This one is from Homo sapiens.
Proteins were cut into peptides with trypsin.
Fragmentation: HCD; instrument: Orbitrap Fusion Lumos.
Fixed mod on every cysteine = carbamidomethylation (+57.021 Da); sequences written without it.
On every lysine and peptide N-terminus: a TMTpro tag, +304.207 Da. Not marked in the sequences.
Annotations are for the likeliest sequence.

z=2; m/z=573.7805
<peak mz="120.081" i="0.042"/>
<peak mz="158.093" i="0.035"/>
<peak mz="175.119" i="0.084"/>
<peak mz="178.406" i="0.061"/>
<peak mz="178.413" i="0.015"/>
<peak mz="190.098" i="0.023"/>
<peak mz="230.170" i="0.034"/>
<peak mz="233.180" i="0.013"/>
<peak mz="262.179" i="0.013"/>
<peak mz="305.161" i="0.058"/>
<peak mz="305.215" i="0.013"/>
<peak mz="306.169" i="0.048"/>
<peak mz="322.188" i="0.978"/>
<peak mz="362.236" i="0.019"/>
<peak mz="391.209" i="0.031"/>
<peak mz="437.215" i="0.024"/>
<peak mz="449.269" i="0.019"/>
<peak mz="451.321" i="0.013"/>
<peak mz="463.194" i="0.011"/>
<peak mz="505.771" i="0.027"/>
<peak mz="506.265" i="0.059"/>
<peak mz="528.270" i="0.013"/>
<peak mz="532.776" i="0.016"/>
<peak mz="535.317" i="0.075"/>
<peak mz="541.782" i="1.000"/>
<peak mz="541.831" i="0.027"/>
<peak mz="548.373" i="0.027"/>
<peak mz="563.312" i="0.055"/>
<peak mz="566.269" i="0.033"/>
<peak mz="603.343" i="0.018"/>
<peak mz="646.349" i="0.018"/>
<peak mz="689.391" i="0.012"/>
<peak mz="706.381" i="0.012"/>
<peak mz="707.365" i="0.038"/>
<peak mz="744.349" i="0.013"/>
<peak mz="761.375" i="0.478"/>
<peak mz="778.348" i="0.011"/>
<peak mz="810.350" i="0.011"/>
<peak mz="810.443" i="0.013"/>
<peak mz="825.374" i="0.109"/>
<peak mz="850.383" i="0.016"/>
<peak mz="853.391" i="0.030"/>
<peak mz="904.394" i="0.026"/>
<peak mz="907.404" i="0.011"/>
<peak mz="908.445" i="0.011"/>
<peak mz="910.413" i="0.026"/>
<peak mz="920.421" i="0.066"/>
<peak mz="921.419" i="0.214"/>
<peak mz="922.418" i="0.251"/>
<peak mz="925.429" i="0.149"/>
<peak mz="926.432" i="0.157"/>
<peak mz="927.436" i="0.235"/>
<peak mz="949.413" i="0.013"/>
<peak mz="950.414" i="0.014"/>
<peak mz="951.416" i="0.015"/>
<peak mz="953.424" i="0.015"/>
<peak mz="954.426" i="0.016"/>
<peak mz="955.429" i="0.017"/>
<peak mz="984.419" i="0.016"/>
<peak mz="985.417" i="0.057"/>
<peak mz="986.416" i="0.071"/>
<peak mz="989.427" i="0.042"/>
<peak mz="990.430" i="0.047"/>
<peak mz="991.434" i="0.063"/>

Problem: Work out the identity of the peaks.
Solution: y1 +R at 175.119, y2 +F at 322.188, y3 +D at 437.215, b1 +G at 362.236, b2 +S at 449.269, b3 +N at 563.312, b5 +M[Oxidation]D at 825.374, y1-NH3 at 158.093, y2-NH3 at 305.161, b4-CH4SO at 646.349, b5-CH4SO at 761.375, b6-CH4SO at 908.445, b6-H2O at 954.426, a3 at 535.317, parent-CH4SO^2 at 541.782, F immonium at 120.081, cleaved tag at 305.215, b6-H2O+i at 955.429

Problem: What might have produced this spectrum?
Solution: GSNM[Oxidation]DFR
Assignment confidence: almost certain

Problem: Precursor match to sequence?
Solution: m/z (calc) = 573.7803; error = +0.4 ppm.

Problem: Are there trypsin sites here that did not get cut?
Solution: No.

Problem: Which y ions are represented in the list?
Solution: y1, y2 and y3.

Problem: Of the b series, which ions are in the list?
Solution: b1, b2, b3 and b5.